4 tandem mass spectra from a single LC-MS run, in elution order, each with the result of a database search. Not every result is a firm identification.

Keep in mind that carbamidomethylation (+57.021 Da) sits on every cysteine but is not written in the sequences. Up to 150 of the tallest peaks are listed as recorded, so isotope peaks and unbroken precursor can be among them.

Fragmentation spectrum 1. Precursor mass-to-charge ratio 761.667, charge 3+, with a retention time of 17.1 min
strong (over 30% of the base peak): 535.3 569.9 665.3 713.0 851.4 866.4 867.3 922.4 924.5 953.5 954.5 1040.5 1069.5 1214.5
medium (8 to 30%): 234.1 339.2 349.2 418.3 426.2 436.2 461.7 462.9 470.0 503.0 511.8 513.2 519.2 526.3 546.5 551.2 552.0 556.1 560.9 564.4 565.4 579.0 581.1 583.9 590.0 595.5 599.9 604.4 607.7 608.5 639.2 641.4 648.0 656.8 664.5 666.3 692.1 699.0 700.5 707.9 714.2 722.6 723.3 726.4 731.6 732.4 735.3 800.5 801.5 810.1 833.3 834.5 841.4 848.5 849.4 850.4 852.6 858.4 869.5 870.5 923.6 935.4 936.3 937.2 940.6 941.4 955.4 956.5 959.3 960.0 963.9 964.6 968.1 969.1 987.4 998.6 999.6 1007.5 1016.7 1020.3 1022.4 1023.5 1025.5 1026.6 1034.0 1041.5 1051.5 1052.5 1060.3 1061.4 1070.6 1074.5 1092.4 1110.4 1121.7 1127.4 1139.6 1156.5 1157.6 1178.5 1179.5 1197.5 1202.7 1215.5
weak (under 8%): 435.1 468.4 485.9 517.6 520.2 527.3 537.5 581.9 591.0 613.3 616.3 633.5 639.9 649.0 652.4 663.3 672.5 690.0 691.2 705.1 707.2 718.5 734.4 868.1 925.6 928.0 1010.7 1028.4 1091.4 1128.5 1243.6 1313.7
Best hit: EVKPESAQAESSSSNSNDSN[Deamidated]SK
Assignment confidence: good, 95%
Ion assignments:
- y2, 234.1
- b3-H2O, 339.2
- y3, 349.2
- y4, 436.2
- b10(2+), 535.3
- y5, 551.2
- y5 M+1, 552.0
- y11(2+), 564.4
- b11-H2O(2+), 569.9
- b11(2+), 579.0
- b12-H2O(2+), 613.3
- b6-H2O, 652.4
- y13-H2O(2+), 663.3
- y6, 665.3
- y6 M+1, 666.3
- y13(2+), 672.5
- y14(2+), 707.9
- y7-H2O, 734.4
- b16(2+), 810.1
- y8, 866.4
- y8 M+1, 867.3
- b8, 869.5
- b8 M+1, 870.5
- b9-H2O, 922.4
- b9-H2O M+1, 923.6
- b18(2+), 924.5
- b9, 940.6
- y9, 953.5
- y9 M+1, 954.5
- y19(2+), 963.9
- b19(2+), 968.1
- b20(2+), 1025.5
- y10, 1040.5
- y10 M+1, 1041.5
- y11, 1127.4
- y11 M+1, 1128.5
- b11, 1156.5
- b11 M+1, 1157.6
- y12, 1214.5
- y12 M+1, 1215.5
- b12, 1243.6

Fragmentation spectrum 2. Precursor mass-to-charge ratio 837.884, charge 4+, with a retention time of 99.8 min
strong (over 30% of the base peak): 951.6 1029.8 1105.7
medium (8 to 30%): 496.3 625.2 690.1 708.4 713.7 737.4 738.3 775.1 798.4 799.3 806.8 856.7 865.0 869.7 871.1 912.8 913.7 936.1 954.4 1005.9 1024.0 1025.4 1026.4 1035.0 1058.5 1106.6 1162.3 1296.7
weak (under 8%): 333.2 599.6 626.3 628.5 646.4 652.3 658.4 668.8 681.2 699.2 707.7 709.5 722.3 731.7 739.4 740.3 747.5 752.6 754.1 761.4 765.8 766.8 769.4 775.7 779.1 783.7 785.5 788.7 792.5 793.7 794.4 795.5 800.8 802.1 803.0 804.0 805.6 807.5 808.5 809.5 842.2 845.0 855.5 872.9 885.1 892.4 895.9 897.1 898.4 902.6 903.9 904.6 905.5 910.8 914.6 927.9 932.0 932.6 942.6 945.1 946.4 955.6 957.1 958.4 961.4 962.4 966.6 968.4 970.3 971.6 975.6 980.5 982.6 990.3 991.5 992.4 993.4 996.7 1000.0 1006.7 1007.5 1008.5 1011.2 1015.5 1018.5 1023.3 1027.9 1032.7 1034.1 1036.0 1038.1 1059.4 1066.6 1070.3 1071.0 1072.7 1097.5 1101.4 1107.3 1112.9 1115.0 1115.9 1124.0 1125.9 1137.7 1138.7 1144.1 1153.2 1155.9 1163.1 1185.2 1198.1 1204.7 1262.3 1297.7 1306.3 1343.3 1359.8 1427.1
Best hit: N[Deamidated]YGPEAHEHPDFVMLSNEAAIAESLEYASR
Assignment confidence: tentative, 50%
Could also be: NYGPEAHEHPDFVMLSN[Deamidated]EAAIAESLEYASR, speculative, 30%; NYGPEAHEHPDFVMLSNEAAIAESLEYASR picked at isotope +1, speculative, 5%
Ion assignments for the first candidate:
- y4, 496.3
- y5, 625.2
- y5 M+1, 626.3
- y6, 738.3
- y6 M+1, 739.4
- b15(2+), 869.7
- b16(2+), 913.7
- b26(3+), 951.6
- y8, 954.4
- y8 M+1, 955.6
- y9, 1025.4
- y9 M+1, 1026.4
- b28(3+), 1029.8
- b18(2+), 1035.0
- b20(2+), 1105.7
- b21(2+), 1162.3

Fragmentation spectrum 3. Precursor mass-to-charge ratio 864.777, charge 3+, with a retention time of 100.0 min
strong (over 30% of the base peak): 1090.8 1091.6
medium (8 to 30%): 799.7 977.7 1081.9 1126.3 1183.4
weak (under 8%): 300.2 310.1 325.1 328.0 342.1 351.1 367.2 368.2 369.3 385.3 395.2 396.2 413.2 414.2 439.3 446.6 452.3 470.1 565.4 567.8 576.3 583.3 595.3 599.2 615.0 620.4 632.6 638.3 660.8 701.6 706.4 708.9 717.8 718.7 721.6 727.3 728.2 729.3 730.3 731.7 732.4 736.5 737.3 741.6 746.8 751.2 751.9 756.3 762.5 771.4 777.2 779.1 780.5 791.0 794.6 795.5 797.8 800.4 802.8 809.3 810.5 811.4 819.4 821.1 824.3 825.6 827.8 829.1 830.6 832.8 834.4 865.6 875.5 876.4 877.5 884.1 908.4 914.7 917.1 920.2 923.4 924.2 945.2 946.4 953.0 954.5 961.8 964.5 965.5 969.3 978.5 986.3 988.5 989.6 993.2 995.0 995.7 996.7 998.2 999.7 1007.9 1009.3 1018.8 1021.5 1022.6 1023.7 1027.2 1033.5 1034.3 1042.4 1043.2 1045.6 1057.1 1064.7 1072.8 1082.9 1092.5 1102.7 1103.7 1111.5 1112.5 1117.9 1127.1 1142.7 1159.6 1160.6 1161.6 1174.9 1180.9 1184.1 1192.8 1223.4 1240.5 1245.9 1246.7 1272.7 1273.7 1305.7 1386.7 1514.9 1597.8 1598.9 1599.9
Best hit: LNNAPEN[Deamidated]KLPNNLGNIFEFSFAK
Assignment confidence: fair, 80%
Could also be: LNNAPENKLPN[Deamidated]NLGNIFEFSFAK, speculative, 10%
Ion assignments for the first candidate:
- b4, 413.2
- b4 M+1, 414.2
- b7-H2O, 736.5
- b7-H2O M+1, 737.3
- y14(2+), 799.7
- b15(2+), 802.8
- y7, 875.5
- y7 M+1, 876.4
- y16(2+), 920.2
- y17(2+), 977.7
- y8, 988.5
- y8 M+1, 989.6
- b9, 995.7
- b9 M+1, 996.7
- y19-H2O(2+) or y19-NH3(2+), 1081.9
- y19(2+), 1090.8
- y20(2+), 1126.3
- y10, 1159.6
- y10 M+1, 1160.6
- y21(2+), 1183.4

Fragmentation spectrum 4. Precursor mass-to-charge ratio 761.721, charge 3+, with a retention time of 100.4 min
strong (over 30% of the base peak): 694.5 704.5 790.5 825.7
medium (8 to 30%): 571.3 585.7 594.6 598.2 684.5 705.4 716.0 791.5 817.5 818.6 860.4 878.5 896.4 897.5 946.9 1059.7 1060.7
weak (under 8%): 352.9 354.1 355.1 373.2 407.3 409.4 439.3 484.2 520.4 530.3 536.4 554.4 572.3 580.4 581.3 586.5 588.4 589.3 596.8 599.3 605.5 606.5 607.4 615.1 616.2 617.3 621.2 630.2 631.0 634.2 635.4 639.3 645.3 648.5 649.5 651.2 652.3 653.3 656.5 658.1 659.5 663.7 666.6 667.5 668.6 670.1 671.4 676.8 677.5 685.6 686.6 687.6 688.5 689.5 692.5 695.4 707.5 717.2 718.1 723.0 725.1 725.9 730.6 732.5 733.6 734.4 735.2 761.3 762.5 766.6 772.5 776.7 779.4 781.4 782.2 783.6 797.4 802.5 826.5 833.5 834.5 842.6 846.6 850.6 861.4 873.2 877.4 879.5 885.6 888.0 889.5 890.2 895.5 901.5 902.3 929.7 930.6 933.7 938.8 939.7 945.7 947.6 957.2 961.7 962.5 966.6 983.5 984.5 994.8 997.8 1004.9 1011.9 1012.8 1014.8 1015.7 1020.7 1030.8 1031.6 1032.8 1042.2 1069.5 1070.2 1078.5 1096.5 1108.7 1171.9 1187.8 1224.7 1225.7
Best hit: DSSTN[Deamidated]QYVSIQNQIPSLFLK
Assignment confidence: fair, 65%
Could also be: DSSTNQ[Deamidated]YVSIQNQIPSLFLK, speculative, 35%
Ion assignments for the first candidate:
- y3, 407.3
- y4, 520.4
- y10(2+), 594.6
- y5, 607.4
- b6, 634.2
- b6 M+1, 635.4
- y12(2+), 694.5
- y6, 704.5
- y6 M+1, 705.4
- b14(2+), 790.5
- y7, 817.5
- y7 M+1, 818.6
- y14(2+), 825.7
- b8, 896.4
- b8 M+1, 897.5
- y16(2+), 946.9
- b9, 983.5
- b9 M+1, 984.5
- y9, 1059.7
- y9 M+1, 1060.7
- b10, 1096.5
- y10, 1187.8

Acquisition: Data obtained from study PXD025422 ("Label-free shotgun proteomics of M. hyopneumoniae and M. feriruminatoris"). Organisms in this study: Mesomycoplasma hyopneumoniae 232 and Mycoplasma feriruminatoris. Conditions of this sample: strain: 232; material: cells; medium: Hayflick medium without glucose with 0.5% sodium pyruvate; time: 48 h growth. Digested with trypsin. These are CID spectra acquired on LTQ Orbitrap Velos. Fragment masses are of low resolution, good to about 0.5 m/z.